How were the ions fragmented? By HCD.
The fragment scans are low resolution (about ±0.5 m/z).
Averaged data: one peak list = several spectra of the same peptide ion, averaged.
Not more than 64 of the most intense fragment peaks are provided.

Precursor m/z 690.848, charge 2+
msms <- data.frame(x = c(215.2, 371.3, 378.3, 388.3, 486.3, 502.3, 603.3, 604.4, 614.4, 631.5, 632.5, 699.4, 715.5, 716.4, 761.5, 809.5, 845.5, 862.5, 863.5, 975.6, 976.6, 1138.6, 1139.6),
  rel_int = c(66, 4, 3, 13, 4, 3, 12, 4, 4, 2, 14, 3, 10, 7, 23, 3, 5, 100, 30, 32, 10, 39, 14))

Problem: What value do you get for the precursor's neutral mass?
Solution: Multiplying (m/z − 1.00728) by 2 gives a neutral mass of 1379.681 Da.

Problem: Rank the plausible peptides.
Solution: EIYITEENELK (0.99)

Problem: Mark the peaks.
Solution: 632.5 (y5) | 761.5 (y6) | 862.5 (y7) | 975.6 (y8) | 1138.6 (y9) | 371.3 (y3-H2O) | 486.3 (y4-NH3) | 614.4 (y5-H2O) | 845.5 (y7-NH3) | 388.3 (b3-H2O) | 502.3 (b4-NH3) | 603.3 (b5-NH3) | 215.2 (a2) | 378.3 (a3) | 604.4 (b5-NH3 13C) | 863.5 (y7 13C) | 976.6 (y8 13C) | 1139.6 (y9 13C)

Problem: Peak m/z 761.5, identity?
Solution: The peak at m/z 761.5 is the ion y6, which here means the last 6 residues (EENELK), charge 1+.

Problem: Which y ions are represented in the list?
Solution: y5, y6, y7, y8 and y9.